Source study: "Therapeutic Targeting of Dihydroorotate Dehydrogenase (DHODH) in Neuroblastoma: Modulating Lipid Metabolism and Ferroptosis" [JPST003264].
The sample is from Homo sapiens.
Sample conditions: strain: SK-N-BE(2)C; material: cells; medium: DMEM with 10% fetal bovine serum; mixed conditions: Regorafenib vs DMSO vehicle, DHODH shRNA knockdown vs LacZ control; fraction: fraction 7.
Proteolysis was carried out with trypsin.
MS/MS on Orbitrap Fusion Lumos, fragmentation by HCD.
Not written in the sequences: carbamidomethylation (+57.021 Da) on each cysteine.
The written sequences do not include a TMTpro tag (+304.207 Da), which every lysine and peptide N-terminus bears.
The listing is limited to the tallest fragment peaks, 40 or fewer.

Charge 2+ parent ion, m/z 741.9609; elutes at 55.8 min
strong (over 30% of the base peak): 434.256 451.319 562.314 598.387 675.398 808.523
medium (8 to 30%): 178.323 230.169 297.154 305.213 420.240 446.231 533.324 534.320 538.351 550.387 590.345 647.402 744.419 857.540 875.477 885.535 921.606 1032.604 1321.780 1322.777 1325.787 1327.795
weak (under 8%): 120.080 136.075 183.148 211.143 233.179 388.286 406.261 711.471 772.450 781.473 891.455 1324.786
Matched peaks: [(451.32, "y1 +K"), (598.39, "y2 +F"), (711.47, "y3 +I"), (808.52, "y4 +P"), (921.61, "y5 +L"), (434.26, "b1 +E"), (562.31, "b2 +Q"), (675.40, "b3 +L"), (772.45, "b4 +P"), (885.54, "b5 +I"), (1032.60, "b6 +F"), (406.26, "a1"), (534.32, "a2"), (647.40, "a3"), (857.54, "a5"), (183.15, "LP-CO internal"), (211.14, "LP internal"), (120.08, "imm F"), (305.21, "cleaved tag")]
Peptide call: EQLPIFK
Chance of being right: 99%
Also possible: none
Elemental formula: C58[13C]14H117N11[15N]4O17 | Share of listed intensity explained: 65% | Protein match: Transcription factor A, mitochondrial (TFAM, Q00059) | Residues: 63-69 | Precursor neutral mass: 1481.907 Da | Order not shown by the fragments: none